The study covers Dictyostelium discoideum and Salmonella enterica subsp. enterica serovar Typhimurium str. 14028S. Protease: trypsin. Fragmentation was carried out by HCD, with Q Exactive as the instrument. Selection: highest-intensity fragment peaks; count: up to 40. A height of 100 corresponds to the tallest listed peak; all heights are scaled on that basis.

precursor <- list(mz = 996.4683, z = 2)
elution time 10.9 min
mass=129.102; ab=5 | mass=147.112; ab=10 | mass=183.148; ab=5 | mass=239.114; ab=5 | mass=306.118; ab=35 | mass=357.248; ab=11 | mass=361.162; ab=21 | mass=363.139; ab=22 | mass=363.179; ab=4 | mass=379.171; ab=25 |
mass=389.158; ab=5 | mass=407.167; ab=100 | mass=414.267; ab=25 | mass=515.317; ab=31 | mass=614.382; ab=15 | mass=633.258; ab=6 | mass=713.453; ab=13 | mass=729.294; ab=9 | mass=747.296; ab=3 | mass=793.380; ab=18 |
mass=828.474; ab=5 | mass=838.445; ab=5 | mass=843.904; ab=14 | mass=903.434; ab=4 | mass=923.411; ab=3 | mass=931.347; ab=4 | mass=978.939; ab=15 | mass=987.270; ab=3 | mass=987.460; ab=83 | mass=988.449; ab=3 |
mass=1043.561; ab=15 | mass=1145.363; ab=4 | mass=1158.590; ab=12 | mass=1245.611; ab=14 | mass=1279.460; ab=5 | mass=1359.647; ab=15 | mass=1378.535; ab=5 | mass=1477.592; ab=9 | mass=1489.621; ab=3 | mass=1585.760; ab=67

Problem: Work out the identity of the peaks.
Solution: 147.112 = y1 | 357.248 = y3 | 414.267 = y4 | 515.317 = y5 | 614.382 = y6 | 713.453 = y7 | 828.474 = y8 | 1043.561 = y10 | 1158.590 = y11 | 1245.611 = y12 | 1359.647 = y13 | 1585.760 = y15 | 793.380 = y15^2 | 843.904 = y16^2 | 306.118 = b3 | 407.167 = b4 | 633.258 = b6 | 747.296 = b7 | 1279.460 = b12 | 1378.535 = b13 | 1477.592 = b14 | 923.411 = b18^2 | 129.102 = y1-H2O | 903.434 = y17-H2O^2 | 389.158 = b4-H2O | 729.294 = b7-H2O | 931.347 = b9-H2O | 379.171 = a4 | 987.460 = prec-H2O^2 | 239.114 = internal HT

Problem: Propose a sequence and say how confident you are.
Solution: [Gln->pyro-Glu]-QGHTPENSDSQDVVTGPIK [0.99]

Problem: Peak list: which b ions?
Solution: b3, b4, b6, b7, b12, b13, b14 and b18.

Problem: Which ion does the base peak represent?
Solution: Ion: b4. m/z: 407.167. Corresponds to the first 4 residues (QGHT), charge 1+.